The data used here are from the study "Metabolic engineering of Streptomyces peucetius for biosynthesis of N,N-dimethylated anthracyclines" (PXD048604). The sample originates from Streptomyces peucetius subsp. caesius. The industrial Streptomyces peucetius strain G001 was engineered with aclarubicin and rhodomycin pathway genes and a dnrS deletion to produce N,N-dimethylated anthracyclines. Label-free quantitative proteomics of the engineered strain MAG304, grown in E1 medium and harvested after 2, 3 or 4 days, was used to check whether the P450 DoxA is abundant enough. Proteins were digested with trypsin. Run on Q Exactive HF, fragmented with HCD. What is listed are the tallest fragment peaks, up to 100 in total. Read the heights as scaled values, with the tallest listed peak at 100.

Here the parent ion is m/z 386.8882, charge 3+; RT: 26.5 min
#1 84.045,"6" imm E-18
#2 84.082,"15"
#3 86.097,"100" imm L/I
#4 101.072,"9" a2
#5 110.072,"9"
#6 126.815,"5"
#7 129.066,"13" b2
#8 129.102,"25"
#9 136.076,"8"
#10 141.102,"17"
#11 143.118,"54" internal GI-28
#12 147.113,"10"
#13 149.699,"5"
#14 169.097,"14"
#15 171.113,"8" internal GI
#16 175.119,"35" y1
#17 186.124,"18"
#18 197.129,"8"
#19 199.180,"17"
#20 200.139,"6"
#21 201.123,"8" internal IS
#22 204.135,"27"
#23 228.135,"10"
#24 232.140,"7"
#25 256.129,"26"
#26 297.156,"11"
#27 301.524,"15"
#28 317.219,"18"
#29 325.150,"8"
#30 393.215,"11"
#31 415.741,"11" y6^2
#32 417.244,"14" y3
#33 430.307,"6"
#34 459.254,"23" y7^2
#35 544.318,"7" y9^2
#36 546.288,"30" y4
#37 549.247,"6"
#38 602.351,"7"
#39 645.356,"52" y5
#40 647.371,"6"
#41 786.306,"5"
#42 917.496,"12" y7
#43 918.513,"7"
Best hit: AGISK[+57.0215]VEIER (confidence 0.90)
Elemental formula: C49H87N15O17 | Monoisotopic mass: 1157.6404 Da | Precursor mass error: +2.0 ppm | Bond coverage: 8 of 9 | From protein: Small ribosomal subunit protein uS3 (rpsC, A0ABY6ID65)